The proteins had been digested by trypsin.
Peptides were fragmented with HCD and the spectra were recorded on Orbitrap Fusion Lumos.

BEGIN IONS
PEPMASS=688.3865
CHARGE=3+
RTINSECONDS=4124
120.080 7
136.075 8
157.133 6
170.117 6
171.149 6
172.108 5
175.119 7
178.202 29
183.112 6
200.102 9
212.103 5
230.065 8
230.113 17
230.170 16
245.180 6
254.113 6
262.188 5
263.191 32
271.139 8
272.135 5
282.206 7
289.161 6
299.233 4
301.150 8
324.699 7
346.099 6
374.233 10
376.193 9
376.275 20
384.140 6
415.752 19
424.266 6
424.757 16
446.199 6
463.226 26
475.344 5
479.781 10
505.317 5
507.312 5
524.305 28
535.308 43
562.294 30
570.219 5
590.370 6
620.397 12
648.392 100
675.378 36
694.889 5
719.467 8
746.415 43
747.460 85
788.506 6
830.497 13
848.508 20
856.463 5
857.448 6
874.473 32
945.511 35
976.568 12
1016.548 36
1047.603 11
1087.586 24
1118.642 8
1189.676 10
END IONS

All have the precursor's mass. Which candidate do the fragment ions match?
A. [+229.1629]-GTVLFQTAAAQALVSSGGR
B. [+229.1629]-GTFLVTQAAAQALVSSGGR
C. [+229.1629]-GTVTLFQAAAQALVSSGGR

Final answer: B, [+229.1629]-GTFLVTQAAAQALVSSGGR.

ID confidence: 99%
Interpreted peaks:
b4	648.392
b5	747.460
b3	535.308
y8	746.415
y7	675.378
y11	1016.548
y10	945.511
y9	874.473
y6	562.294
y5	463.226
y12	1087.586
b6	848.508
internal TQ	230.113
tag ion	230.170
b6-H2O	830.497
a4	620.397
b7	976.568
b8	1047.603
b10	1189.676
internal QA	200.102
y4	376.193
b9	1118.642
internal TQA	301.150
a5	719.467
internal QAA	271.139
y1	175.119
imm F	120.080
y3	289.161
y9-NH3	857.448
y5-NH3	446.199
a3	507.312
y9-H2O	856.463
internal QA-CO	172.108
internal TQ-H2O	212.103
y3-NH3	272.135